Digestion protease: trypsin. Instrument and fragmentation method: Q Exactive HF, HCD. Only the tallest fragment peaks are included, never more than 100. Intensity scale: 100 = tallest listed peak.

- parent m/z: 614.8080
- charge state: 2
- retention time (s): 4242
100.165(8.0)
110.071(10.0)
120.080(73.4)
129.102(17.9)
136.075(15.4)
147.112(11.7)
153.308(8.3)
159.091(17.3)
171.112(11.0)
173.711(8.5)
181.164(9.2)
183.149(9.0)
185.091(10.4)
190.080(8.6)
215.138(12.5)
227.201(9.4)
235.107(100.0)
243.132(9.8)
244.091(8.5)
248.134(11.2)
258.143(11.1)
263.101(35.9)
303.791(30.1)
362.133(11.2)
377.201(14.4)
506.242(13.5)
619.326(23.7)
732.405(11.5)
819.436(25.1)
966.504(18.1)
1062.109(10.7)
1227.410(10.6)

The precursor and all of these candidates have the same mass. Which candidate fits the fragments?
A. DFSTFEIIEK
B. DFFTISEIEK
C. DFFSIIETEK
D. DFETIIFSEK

Result: C, DFFSIIETEK. Matched b and y ions stand at 3 for A, 4 for B, 8 for C and 3 for D.

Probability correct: 0.99
Peak identities:
m/z 120.080: immonium F
m/z 129.102: y1-H2O
m/z 147.112: y1
m/z 215.138: internal-IE-CO
m/z 235.107: a2
m/z 243.132: internal-IE
m/z 258.143: y2-H2O
m/z 263.101: b2
m/z 377.201: y3
m/z 506.242: y4
m/z 619.326: y5
m/z 732.405: y6
m/z 819.436: y7
m/z 966.504: y8